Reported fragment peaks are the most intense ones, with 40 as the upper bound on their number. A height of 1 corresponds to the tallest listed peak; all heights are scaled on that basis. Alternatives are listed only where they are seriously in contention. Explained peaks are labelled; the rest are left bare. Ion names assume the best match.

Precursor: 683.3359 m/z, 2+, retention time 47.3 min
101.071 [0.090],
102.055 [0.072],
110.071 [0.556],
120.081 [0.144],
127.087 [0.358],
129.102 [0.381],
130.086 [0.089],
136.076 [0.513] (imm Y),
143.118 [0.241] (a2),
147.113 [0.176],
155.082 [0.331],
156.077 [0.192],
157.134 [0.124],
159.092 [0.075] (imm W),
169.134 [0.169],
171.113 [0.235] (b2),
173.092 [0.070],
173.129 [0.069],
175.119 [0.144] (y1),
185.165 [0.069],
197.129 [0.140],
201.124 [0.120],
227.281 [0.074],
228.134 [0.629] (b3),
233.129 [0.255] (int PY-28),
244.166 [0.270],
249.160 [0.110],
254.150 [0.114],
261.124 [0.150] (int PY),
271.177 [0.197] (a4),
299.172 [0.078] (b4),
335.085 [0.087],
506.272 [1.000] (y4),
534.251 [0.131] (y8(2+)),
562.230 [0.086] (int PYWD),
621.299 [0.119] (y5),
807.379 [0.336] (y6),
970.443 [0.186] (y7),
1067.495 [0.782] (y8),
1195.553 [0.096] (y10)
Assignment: GLGAPYWDPYAR (0.99)
Modifications: none; Precursor error: +4.3 ppm; Stretches of unproven order: G1-L2, P9-A11

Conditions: For digestion, trypsin was used. The technique used to fragment the peptides was HCD.